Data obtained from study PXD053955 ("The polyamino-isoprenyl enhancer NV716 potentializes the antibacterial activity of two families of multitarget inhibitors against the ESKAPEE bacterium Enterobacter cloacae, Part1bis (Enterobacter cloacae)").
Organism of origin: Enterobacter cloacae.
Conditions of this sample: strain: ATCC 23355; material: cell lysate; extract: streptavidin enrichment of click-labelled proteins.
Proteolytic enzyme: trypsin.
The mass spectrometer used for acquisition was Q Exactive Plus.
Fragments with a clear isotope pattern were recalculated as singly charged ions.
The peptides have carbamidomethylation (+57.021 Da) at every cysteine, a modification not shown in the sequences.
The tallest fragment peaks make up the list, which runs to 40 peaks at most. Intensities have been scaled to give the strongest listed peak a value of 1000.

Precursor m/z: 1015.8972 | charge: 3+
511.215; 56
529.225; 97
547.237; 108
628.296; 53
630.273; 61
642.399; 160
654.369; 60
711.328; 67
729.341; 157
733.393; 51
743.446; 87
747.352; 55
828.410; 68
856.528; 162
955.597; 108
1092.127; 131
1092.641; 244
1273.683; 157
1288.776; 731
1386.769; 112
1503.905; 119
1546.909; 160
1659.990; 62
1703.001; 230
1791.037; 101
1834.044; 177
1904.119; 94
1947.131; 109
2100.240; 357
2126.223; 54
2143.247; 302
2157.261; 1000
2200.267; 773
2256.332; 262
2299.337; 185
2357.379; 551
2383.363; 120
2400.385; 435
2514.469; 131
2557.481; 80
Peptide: VSSSEGVTVGPVLMGVSK[Carbamyl]PVHVLTPIASVR (0.85)
Formula: C134H229N37O41S; Calculated monoisotopic mass: 3044.6692 Da; Precursor mass error: +0.2 ppm; Protein: NADP-dependent malic enzyme (TUM16652_17440, A0ABD0BNR8); Location: 712-741; Order taken from the database: V1-G6, P11-V12, G15-V16, S17-K18, P19-H21, P25-R30
Explained peaks: 642.399 y6, 743.446 y7 +T, 856.528 y8 +L, 955.597 y9 +V, 1288.776 y12 +PVH, 1546.909 y14 +SK[Carbamyl], 1703.001 y16 +GV, 1834.044 y17 +M, 1947.131 y18 +L, 2143.247 y20 +PV, 2200.267 y21 +G, 2299.337 y22 +V, 2400.385 y23 +T, 547.237 b6, 747.352 b8 +VT, 2126.223 y20-NH3, 1092.127 y21-NH3 2+, 2383.363 y23-NH3, 529.225 b6-H2O, 628.296 b7-H2O, 729.341 b8-H2O, 828.410 b9-H2O